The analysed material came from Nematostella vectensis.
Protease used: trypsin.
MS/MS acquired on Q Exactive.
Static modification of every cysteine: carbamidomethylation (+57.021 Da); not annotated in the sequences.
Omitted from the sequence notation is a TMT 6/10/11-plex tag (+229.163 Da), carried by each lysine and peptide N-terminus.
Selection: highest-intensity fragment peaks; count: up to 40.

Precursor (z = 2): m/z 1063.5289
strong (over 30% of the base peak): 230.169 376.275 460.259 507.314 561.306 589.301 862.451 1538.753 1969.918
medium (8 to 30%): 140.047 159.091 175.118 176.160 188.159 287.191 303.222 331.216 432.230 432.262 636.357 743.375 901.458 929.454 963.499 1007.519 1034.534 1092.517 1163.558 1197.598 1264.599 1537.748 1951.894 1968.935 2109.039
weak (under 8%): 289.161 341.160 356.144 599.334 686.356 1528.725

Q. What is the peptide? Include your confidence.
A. TEEPGWYATPEEMK
Posterior probability: 99%

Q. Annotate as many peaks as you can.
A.
mz,ion
376.275,y1
507.314,y2
636.357,y3
862.451,y5
963.499,y6
1034.534,y7
1197.598,y8
1537.748,y11
331.216,b1
460.259,b2
589.301,b3
686.356,b4
743.375,b5
929.454,b6
1092.517,b7
1163.558,b8
1264.599,b9
303.222,a1
432.262,a2
561.306,a3
901.458,a6
341.160,int PGW
356.144,int EEP
159.091,imm(W)
230.169,cleaved tag